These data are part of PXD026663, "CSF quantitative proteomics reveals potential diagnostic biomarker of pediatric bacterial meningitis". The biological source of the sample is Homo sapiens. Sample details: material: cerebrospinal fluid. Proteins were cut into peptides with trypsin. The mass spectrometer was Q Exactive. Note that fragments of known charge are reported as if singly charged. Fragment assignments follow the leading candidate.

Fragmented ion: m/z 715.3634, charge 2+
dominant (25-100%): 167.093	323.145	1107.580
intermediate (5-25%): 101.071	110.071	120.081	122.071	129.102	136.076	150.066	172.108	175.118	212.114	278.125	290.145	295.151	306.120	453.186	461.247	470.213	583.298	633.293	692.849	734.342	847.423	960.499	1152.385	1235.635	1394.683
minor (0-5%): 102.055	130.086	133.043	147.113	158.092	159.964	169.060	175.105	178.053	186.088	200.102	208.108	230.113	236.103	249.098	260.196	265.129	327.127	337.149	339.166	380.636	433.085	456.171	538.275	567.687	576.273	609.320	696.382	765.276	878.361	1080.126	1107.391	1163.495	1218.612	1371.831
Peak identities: {"y1": 175.118, "y4": 461.247, "y5": 576.273, "y6": 633.293, "y7": 734.342, "y8": 847.423, "y10": 1107.580, "y11": 1235.635, "b2": 323.145, "b3": 470.213, "b4": 583.298, "b5": 696.382, "y1-NH3": 158.092, "y11-NH3": 1218.612, "y11-H2O^2+": 609.320, "b2-NH3": 306.120, "b3-NH3": 453.186, "a1": 167.093, "a2": 295.151, "int(QG)": 186.088, "int(TQ)": 230.113, "imm(Q)": 101.071, "imm(H)": 110.071, "imm(F)": 120.081}
Leading candidate: [Carbamidomethyl]-HQFLLTGDTQGR 45% or H[Carbamidomethyl]QFLLTGDTQGR 45%
Too few site-determining ions to place the modification firmly.
Protein: Alpha-1B-glycoprotein (A1BG, P04217)
Residues: 79-90
Precursor neutral mass: 1428.712 Da